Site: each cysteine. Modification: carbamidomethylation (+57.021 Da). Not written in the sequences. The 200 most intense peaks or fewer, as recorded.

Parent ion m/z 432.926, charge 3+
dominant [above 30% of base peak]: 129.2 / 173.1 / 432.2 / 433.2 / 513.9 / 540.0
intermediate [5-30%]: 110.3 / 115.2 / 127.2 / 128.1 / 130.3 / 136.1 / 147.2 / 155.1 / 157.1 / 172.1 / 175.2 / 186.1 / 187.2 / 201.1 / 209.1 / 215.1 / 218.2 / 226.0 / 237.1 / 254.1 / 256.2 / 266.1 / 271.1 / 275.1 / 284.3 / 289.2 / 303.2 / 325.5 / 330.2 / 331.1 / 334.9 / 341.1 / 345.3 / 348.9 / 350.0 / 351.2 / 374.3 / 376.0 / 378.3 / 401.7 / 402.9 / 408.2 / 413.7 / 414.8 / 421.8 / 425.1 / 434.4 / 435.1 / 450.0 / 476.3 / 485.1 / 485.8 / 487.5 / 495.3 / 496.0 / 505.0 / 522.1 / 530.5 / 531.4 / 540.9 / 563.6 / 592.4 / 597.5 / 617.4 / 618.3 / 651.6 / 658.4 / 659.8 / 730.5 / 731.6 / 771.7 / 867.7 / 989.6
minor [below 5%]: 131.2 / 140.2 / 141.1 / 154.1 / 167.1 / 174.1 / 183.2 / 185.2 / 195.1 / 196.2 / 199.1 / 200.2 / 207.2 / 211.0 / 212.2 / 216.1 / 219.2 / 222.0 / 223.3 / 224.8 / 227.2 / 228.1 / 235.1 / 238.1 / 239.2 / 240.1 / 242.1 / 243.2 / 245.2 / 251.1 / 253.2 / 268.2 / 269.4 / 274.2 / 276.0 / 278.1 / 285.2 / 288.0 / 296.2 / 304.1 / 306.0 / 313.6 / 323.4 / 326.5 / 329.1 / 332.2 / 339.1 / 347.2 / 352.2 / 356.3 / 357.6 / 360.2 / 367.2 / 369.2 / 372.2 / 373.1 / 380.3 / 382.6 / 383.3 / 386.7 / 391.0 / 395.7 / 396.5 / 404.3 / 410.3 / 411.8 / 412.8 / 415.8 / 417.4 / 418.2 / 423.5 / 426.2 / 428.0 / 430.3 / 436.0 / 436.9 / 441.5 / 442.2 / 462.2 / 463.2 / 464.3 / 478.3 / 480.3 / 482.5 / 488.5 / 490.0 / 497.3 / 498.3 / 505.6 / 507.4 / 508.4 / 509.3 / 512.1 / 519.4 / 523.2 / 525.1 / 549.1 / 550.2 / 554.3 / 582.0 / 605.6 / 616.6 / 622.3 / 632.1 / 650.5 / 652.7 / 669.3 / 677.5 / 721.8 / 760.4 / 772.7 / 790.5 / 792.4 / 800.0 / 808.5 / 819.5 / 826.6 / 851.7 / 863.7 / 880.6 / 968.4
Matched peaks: y1-H2O = 129.2; y1 = 147.2; b2-NH3 = 155.1; b2 = 172.1; y2-NH3 = 201.1; y2 = 218.2; b3 = 271.1; y3 = 275.1; y7(2+) = 330.2; y4 = 374.3; y11-H2O(2+) = 505.0; y11(2+) = 513.9; y6 = 530.5; b12-H2O(2+) = 531.4; b12(2+) = 540.0; y12(2+) = 563.6; y7 = 658.4
Likeliest peptide: NGVGPTLKGVVGAK (near certain)
Mods: none; Formula: C57H101N17O17; Matched intensity: 24%; Bonds covered: 8 of 13; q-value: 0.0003; Precursor neutral mass: 1295.756 Da

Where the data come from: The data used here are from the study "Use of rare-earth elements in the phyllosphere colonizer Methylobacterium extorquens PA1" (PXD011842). Organism(s): Methylorubrum extorquens PA1. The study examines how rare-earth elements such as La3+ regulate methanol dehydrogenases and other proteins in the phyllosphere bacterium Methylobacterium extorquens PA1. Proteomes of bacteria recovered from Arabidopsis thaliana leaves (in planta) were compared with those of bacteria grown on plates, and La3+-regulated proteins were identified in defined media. Digestion enzyme: trypsin. Setup: Orbitrap Fusion, HCD. MS2 resolution: low (0.5 m/z tolerance).